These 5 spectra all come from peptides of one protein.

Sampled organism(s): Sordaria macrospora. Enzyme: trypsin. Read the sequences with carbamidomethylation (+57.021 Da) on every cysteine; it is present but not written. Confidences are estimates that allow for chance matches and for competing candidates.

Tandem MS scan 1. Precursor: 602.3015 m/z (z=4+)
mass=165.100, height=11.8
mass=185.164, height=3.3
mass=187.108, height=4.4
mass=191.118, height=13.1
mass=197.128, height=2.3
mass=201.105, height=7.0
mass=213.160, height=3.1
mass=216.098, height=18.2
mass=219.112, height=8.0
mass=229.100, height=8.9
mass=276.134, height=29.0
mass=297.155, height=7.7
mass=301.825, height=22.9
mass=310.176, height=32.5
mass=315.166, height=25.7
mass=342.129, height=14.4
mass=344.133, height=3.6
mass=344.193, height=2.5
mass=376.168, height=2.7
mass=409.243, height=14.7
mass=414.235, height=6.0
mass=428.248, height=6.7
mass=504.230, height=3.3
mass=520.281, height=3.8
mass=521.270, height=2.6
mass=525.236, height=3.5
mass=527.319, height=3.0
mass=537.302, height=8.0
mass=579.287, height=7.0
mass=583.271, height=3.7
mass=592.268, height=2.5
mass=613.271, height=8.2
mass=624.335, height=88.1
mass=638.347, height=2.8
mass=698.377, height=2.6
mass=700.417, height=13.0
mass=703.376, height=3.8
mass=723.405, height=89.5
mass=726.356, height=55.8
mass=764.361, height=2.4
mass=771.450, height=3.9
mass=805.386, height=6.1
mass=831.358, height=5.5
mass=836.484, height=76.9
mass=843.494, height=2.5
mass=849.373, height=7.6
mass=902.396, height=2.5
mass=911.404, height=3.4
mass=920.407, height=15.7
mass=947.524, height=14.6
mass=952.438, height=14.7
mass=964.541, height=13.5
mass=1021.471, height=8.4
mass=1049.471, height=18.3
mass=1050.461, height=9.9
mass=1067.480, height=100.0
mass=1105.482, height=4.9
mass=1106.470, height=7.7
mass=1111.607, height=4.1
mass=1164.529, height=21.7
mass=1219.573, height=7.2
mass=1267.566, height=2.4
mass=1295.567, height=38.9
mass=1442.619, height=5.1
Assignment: FAQEHLPEDPMFQLVSQVYK
Estimated confidence: almost certain
Could also be: none close
Identified fragments:
mz,ion
1067.480,b9
723.405,y6
624.335,y5
836.484,y7
726.356,b6
1295.567,b11
310.176,y2
276.134,int FQ
315.166,int VSQ
1164.529,b10
1049.471,b9-H2O
216.098,int SQ
952.438,b8
409.243,y3
947.524,y8-NH3
342.129,int PED
964.541,y8
191.118,a2
1050.461,b9-NH3
229.100,int PM
613.271,b5
537.302,y4
219.112,b2
297.155,int VSQ-H2O
201.105,b2-H2O
428.248,int QLVS
805.386,b7-H2O
414.235,int VSQV
1442.619,b12
187.108,int VS
1111.607,y9
520.281,y4-NH3
525.236,b9-H2O²⁺
185.164,int LV-CO
213.160,int LV
376.168,int PMF
1267.566,a11

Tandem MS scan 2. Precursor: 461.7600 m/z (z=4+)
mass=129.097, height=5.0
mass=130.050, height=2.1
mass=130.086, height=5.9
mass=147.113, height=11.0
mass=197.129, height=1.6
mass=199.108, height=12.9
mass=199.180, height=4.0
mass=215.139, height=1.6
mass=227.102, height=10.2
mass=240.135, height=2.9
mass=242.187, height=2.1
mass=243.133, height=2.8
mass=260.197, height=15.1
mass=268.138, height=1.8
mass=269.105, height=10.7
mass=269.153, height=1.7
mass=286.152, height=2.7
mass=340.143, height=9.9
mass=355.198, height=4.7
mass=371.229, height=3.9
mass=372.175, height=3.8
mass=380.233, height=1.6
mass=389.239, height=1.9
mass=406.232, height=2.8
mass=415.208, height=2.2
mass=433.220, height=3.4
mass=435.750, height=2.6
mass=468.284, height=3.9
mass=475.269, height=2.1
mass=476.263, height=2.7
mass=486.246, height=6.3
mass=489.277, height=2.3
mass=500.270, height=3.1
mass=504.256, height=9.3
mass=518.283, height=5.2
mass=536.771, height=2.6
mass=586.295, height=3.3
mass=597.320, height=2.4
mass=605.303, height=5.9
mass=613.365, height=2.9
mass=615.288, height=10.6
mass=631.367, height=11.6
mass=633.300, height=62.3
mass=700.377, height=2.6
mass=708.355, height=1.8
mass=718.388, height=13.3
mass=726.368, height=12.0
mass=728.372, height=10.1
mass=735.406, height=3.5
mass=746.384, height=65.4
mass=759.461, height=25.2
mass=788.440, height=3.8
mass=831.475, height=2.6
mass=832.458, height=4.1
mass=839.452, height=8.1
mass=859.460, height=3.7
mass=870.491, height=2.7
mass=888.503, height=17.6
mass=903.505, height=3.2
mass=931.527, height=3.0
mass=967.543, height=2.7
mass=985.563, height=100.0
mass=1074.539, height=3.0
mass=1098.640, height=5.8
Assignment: ERFAELLPEKIEEIK
Estimated confidence: almost certain
Could also be: none close
Identified fragments:
mz,ion
985.563,y8
746.384,b6
633.300,b5
759.461,y6
888.503,y7
260.197,y2
718.388,a6
199.108,int PE-CO
726.368,int PEKIEE
631.367,y5
147.113,y1
615.288,b5-H2O
227.102,int PE
728.372,b6-H2O
504.256,b4
486.246,b4-H2O
605.303,a5
130.086,y1-NH3
1098.640,y9
518.283,y4
355.198,int PEK
468.284,int LPEK
371.229,y3-H2O
372.175,int IEE
859.460,b7
433.220,b3
500.270,y4-H2O
243.133,int EL
476.263,a4
286.152,b2
870.491,y7-H2O
967.543,y8-H2O
831.475,a7
435.750,y7-H2O²⁺
597.320,int PEKIE
415.208,b3-H2O
242.187,y2-H2O
389.239,y3
268.138,b2-H2O
380.233,y6²⁺
215.139,int EL-CO

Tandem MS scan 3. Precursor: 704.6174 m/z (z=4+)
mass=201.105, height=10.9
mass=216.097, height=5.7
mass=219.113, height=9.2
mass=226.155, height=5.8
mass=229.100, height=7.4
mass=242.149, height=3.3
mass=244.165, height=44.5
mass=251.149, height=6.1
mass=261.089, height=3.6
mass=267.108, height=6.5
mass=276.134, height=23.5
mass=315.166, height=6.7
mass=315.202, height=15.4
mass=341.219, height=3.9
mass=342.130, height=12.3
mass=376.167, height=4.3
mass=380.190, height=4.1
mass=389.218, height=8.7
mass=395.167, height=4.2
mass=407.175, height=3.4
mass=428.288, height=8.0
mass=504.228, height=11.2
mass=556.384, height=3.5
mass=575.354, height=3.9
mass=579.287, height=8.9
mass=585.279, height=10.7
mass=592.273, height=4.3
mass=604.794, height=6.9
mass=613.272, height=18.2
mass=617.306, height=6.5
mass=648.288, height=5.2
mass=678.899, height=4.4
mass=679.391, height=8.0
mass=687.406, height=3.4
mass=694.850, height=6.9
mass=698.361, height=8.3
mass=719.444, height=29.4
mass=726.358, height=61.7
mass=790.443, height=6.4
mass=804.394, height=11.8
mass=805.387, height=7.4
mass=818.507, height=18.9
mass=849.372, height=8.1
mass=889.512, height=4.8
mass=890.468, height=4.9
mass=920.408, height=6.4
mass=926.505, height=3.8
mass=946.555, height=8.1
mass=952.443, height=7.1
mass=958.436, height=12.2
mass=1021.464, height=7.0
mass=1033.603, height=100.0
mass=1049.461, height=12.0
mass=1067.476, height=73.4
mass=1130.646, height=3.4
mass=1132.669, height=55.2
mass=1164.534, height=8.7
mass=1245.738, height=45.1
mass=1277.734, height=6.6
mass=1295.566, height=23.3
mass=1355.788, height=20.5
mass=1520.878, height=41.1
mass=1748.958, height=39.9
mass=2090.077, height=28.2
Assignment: FAQEHLPEDPMFQLVSQVYKIAPK
Estimated confidence: almost certain
Could also be: none close
Identified fragments:
mz,ion
1033.603,y9
1067.476,b9
726.358,b6
1132.669,y10
1245.738,y11
244.165,y2
1520.878,y13
1748.958,y15
719.444,y6
2090.077,y18
276.134,int FQ
1295.566,b11
1355.788,y12-H2O
818.507,y7
613.272,b5
315.202,y3
342.130,int PED
1049.461,b9-H2O
504.228,int PMFQ
201.105,b2-H2O
585.279,a5
219.113,b2
389.218,int FQL
1164.534,b10
698.361,a6
946.555,y8
428.288,y4
229.100,int PM
805.387,b7-H2O
952.443,b8
315.166,int VSQ
267.108,int EH
617.306,int PMFQL
251.149,int HL
226.155,y2-H2O
216.097,int SQ
648.288,b11²⁺
890.468,b23³⁺
678.899,y12-NH3²⁺
376.167,int PMF
395.167,int QEH
380.190,int EHL
341.219,int QLV
556.384,y5
687.406,y12²⁺
407.175,int MFQ
242.149,int QL

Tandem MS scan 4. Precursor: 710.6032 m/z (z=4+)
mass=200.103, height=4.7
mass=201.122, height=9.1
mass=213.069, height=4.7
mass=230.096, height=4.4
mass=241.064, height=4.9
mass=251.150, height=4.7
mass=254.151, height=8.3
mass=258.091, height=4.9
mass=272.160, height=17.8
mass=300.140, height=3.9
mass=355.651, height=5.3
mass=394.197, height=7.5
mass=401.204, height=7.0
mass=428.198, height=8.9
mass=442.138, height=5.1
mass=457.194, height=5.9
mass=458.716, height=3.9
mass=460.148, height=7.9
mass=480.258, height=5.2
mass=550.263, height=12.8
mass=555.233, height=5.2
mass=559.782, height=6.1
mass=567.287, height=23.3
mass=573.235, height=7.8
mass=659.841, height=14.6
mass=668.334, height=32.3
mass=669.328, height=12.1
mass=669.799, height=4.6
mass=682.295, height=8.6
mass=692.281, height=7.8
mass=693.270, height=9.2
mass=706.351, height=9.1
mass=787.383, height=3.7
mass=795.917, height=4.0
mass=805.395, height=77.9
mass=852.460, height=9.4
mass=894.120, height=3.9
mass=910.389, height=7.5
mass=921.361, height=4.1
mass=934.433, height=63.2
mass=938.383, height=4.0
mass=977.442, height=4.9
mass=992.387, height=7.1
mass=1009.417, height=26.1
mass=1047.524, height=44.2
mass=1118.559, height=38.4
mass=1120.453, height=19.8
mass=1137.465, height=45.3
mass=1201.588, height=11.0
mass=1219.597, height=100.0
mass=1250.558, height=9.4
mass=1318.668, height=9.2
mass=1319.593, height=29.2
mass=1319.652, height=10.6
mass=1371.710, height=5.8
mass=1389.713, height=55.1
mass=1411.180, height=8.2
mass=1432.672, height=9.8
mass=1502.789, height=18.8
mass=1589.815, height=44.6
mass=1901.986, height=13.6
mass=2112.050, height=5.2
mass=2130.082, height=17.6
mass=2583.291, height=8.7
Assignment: CPSDLHPMAQLSLAVTALEHTSSFAR
Estimated confidence: almost certain
Could also be: none close
Identified fragments:
mz,ion
1219.597,y11
805.395,y7
934.433,y8
1389.713,y13
1137.465,b10
1589.815,y15
1047.524,y9
1118.559,y10
668.334,y6
1319.593,b12-H2O
1009.417,b9
567.287,y5
1120.453,b10-NH3
1502.789,y14
272.160,int SLA
2130.082,y20
659.841,y12²⁺
1901.986,y18
550.263,y5-NH3
1201.588,y11-H2O
1432.672,b13-H2O
1250.558,b11
1318.668,y12
706.351,p-NH3⁴⁺
201.122,int LS
428.198,int PMAQ
254.151,int SLA-H2O
460.148,b4
573.235,b5
692.281,b6-H2O
394.197,y7-H2O²⁺
910.389,a8
559.782,y10²⁺
1371.710,y13-H2O
355.651,b6²⁺
480.258,y4
2112.050,y20-H2O
555.233,b5-H2O
442.138,b4-H2O
258.091,b2
251.150,int LH
200.103,int AQ
230.096,a2
938.383,b8
458.716,y8-H2O²⁺
787.383,b22³⁺

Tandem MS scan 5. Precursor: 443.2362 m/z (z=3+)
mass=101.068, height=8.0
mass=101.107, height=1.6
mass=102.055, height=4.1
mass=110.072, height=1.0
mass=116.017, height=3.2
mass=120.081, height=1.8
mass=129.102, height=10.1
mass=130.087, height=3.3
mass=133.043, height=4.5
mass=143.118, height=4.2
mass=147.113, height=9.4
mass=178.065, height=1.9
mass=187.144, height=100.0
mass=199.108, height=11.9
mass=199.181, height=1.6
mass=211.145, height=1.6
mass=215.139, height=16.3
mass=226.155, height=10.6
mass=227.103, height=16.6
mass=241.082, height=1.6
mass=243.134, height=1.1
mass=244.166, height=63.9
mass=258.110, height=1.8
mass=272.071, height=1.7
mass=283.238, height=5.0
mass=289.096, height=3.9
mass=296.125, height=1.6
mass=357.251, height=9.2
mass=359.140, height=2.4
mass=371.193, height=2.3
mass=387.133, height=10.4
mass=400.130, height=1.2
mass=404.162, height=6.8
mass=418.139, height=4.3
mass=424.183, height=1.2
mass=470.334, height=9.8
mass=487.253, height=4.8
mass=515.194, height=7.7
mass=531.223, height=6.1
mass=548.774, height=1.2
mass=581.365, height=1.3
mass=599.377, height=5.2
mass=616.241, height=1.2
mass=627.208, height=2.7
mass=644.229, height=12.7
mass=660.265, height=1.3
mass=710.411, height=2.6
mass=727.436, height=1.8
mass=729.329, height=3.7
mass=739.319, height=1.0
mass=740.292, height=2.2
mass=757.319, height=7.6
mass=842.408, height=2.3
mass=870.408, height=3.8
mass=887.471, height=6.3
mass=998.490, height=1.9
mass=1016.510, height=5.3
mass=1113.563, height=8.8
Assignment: TIPECQELLPK
Estimated confidence: almost certain
Could also be: none close
Identified fragments:
mz,ion
187.144,a2
244.166,y2
227.103,int PE
215.139,b2
199.108,int PE-CO
226.155,y2-H2O
387.133,int PEC
129.102,y1-H2O
470.334,y4
147.113,y1
357.251,y3
1113.563,y9
515.194,int PECQ
757.319,int PECQEL
887.471,y7
531.223,int CQEL
1016.510,y8
599.377,y5
133.043,imm C(cam)
418.139,int ECQ
102.055,imm E
289.096,int CQ
729.329,b6
130.087,y1-NH3
710.411,y6-NH3
371.193,int QEL
998.490,y8-H2O
258.110,int QE
727.436,y6
211.145,int IP
101.107,imm K
581.365,y5-H2O
400.130,int ECQ-H2O
548.774,y9-NH3²⁺
243.134,int EL

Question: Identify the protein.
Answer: Citrate synthase (SMACR_02401, A0A8S8ZFM5).

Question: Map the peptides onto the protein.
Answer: ERFAELLPEKIEEIK (40-54), TIPECQELLPK (102-112), CPSDLHPMAQLSLAVTALEHTSSFAR (163-188), FAQEHLPEDPMFQLVSQVYK (368-387), FAQEHLPEDPMFQLVSQVYKIAPK (368-391).

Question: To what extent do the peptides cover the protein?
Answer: Coverage 16% (76/469 residues).